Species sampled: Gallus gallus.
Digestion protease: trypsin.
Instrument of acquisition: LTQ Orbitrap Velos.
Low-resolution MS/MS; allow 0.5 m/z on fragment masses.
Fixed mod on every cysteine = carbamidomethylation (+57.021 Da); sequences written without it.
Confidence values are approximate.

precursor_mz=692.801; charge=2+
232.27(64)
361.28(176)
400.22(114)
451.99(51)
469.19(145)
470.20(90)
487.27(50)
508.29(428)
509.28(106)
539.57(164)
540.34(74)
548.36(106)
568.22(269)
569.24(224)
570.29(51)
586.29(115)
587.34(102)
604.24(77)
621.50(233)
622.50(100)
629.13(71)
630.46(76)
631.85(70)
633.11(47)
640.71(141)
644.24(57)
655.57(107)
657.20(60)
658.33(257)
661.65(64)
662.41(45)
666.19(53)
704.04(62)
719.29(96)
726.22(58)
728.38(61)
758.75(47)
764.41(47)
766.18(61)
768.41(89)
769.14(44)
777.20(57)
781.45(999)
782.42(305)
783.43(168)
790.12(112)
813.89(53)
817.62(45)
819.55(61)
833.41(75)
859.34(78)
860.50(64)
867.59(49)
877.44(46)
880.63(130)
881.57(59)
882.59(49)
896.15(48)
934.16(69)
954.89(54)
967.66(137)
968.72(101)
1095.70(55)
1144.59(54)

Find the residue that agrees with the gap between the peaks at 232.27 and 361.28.
A gap of 129.01 fits glutamate (E), residue mass 129.04.

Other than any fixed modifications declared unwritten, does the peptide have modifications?
No, there is none to report.

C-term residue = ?
R, that is, arginine.

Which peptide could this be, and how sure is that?
ECQSVCIFEGR
Est. probability: 0.99

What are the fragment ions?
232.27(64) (y2)
361.28(176) (y3)
400.22(114) (b3-H2O)
451.99(51) (n/a)
469.19(145) (n/a)
470.20(90) (n/a)
487.27(50) (b4-H2O)
508.29(428) (y4)
509.28(106) (y4 13C)
539.57(164) (y9-H2O++)
540.34(74) (n/a)
548.36(106) (y9++)
568.22(269) (n/a)
569.24(224) (n/a)
570.29(51) (n/a)
586.29(115) (b5-H2O)
587.34(102) (n/a)
604.24(77) (n/a)
621.50(233) (y5)
622.50(100) (y5 13C)
629.13(71) (n/a)
630.46(76) (n/a)
631.85(70) (n/a)
633.11(47) (n/a)
640.71(141) (n/a)
644.24(57) (n/a)
655.57(107) (n/a)
657.20(60) (n/a)
658.33(257) (n/a)
661.65(64) (n/a)
662.41(45) (n/a)
666.19(53) (n/a)
704.04(62) (n/a)
719.29(96) (n/a)
726.22(58) (n/a)
728.38(61) (n/a)
758.75(47) (n/a)
764.41(47) (n/a)
766.18(61) (n/a)
768.41(89) (n/a)
769.14(44) (n/a)
777.20(57) (n/a)
781.45(999) (y6)
782.42(305) (y6 13C)
783.43(168) (n/a)
790.12(112) (n/a)
813.89(53) (n/a)
817.62(45) (n/a)
819.55(61) (n/a)
833.41(75) (n/a)
859.34(78) (b7-H2O)
860.50(64) (n/a)
867.59(49) (n/a)
877.44(46) (b7)
880.63(130) (y7)
881.57(59) (y7 13C)
882.59(49) (n/a)
896.15(48) (n/a)
934.16(69) (n/a)
954.89(54) (n/a)
967.66(137) (y8)
968.72(101) (y8 13C)
1095.70(55) (y9)
1144.59(54) (n/a)

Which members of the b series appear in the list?
b7.